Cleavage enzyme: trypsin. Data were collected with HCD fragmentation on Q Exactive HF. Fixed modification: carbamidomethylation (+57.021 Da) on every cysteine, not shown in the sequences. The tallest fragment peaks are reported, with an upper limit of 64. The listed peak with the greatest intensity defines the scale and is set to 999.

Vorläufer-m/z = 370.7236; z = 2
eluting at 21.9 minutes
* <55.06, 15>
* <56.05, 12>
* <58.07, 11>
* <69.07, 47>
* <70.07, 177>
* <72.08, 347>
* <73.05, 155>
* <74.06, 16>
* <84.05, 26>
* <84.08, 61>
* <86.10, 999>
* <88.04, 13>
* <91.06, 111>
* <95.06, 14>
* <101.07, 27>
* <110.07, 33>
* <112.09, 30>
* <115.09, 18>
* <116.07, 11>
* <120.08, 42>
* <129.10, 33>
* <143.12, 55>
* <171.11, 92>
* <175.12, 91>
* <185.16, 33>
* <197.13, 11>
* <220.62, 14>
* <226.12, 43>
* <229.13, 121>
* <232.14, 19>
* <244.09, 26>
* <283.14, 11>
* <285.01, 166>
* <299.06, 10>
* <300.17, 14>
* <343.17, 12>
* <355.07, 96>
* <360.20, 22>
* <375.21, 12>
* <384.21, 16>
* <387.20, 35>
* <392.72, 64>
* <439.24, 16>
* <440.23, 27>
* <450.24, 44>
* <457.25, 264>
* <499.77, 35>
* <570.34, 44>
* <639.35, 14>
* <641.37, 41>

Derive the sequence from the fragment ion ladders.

The precursor ion at m/z 370.7236 carries charge 2+, so its neutral mass is 739.433 Da.

y series, C-terminal end first, starting from the mass of water plus a proton (19.018):
y1 175.12: +156.10 = R
y2 232.14: +57.02 = G
y3 360.20: +128.06 = Q
y4 457.25: +97.05 = P
y5 570.34: +113.09 = L/I
y6 641.37: +71.03 = A
From the final y ion to the full peptide (MH+): 99.07 = V

The matched peptide is VAIPQGR, calculated mass 739.434 Da. The steps do not tell L from I, so the letters chosen there are not shown by the ladders.

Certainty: very high, 99%
Peak annotations:
imm(L/I) 86.10
imm(V) 72.08
y4 457.25
imm(P) 70.07
y4(2+) 229.13
b2 171.11
y1 175.12
a2 143.12
y5 570.34
int PQ 226.12
y6 641.37
imm(R-NH3) 112.09
imm(Q) 101.07
y4-NH3 440.23
imm(Q-NH3) 84.05
y3 360.20
y2 232.14
y4-H2O 439.24
y4-NH3(2+) 220.62
int PQG 283.14